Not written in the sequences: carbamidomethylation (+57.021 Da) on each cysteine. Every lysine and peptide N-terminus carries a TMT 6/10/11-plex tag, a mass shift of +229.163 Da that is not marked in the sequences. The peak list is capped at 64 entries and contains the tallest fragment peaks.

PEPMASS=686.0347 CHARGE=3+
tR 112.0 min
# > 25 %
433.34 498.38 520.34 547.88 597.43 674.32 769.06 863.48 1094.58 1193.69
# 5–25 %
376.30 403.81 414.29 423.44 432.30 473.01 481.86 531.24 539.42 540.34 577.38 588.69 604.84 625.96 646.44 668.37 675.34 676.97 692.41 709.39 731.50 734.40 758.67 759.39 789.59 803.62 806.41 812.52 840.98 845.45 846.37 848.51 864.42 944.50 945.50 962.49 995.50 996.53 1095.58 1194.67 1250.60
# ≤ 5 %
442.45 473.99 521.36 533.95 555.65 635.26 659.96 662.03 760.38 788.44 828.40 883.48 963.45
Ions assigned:
| m/z | ion |
|---|---|
| 376.30 | y1+ +K |
| 433.34 | y2+ +G |
| 520.34 | y3+ +S |
| 577.38 | y4+ +G |
| 692.41 | y5+ +N[+0.9840] |
| 806.41 | y6+ +N |
| 403.81 | y6++ |
| 863.48 | y7+ +G |
| 432.30 | y7++ |
| 962.49 | y8+ +V |
| 481.86 | y8++ |
| 531.24 | y9++ +V |
| 604.84 | y10++ +F |
| 662.03 | y11++ +N |
| 521.36 | b3+ +FGS |
| 635.26 | b4+ +N |
| 734.40 | b5+ +V |
| 848.51 | b6+ +N |
| 995.50 | b7+ +F |
| 498.38 | b7++ |
| 1094.58 | b8+ +V |
| 547.88 | b8++ |
| 1193.69 | b9+ +V |
| 597.43 | b9++ |
| 1250.60 | b10+ +G |
| 625.96 | b10++ |
| 769.06 | b13++ +NN[+0.9840]G |
| 788.44 | y6-H2O+ |
| 845.45 | y7-H2O+ |
| 846.37 | y7-NH3+ |
| 944.50 | y8-H2O+ |
| 945.50 | y8-NH3+ |
| 473.01 | y8-H2O++ |
| 759.39 | y13-H2O++ |
| 731.50 | b12-H2O++ |
| 803.62 | b14-H2O++ or y14-NH3++ |
| 864.42 | y7+ isotope |
| 963.45 | y8+ isotope |
| 996.53 | b7+ isotope |
| 1095.58 | b8+ isotope |
| 1194.67 | b9+ isotope |
Possible sequences:
1. FGSNVNFVVGNN[+0.9840]GSGK (firm, 98%)
Modifications: deamidation on N12 | Theoretical neutral mass: 2055.0791 Da | Mass error: +1.5 ppm | Explained intensity: 80% | Cleavages seen: 13 of 15 | Order not shown by the fragments: F1-S3

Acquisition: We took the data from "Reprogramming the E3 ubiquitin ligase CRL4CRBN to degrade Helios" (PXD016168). Sample organism: Homo sapiens. Experimental condition: run type: fraction series; strain: Jurkat; material: cells; health: T-cell acute lymphoblastic leukemia cell line; time: 4 hours; tmt channels: vehicle (DMSO) x3, ALV1 1 µM, ALV2 1 µM; fraction: 3. The enzyme used for digestion was trypsin. Instrument: Orbitrap Fusion Lumos; fragmentation: CID. Fragment m/z values are accurate only to about 0.5.